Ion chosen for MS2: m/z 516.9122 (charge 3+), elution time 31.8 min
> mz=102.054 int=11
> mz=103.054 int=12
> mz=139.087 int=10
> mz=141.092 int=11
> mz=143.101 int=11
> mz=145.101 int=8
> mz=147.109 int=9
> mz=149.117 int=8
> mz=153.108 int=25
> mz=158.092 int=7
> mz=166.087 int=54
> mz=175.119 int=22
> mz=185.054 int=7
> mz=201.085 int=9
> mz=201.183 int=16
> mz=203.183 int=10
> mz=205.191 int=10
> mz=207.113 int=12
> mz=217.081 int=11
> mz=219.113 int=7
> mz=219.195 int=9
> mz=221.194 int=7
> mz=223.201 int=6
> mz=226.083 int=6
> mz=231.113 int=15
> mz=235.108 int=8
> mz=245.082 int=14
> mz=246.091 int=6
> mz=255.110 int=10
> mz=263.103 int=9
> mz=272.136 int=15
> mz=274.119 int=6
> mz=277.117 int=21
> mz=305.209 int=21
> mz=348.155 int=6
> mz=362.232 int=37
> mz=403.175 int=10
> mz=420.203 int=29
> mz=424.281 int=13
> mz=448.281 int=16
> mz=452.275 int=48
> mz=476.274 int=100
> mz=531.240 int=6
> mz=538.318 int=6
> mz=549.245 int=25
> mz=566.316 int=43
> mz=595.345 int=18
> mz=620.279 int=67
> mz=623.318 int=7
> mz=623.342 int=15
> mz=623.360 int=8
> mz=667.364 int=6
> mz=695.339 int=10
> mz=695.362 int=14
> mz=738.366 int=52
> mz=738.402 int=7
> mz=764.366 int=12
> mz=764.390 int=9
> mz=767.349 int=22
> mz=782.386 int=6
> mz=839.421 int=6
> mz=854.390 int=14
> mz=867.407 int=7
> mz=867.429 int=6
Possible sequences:
* (+304.21)-FNESFAEMNR, probability 0.99
PTMs: an iTRAQ 8-plex tag on the N-terminus
Calculated mass: 1547.7345 Da
Bonds covered: 8 of 9
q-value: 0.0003
Organism: Felis catus
Observed mass: 1547.715 Da
Order taken from the database: M8-N9
Fragment assignments:
imm(E): 102.054
y1-NH3: 158.092
y1: 175.119
y2-NH3: 272.136
tag ion: 305.209
int. FAE: 348.155
y3-NH3: 403.175
y3: 420.203
a1: 424.281
b1: 452.275
y4-H2O: 531.240
a2: 538.318
y4: 549.245
b2: 566.316
y5: 620.279
a3: 667.364
b3: 695.362
b4-H2O: 764.390
y6: 767.349
b4: 782.386
y7: 854.390

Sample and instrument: In terms of species, the sample is from Felis catus. The sample: time: 7 days post-infection. For digestion, trypsin was used. Data acquired on TripleTOF 5600.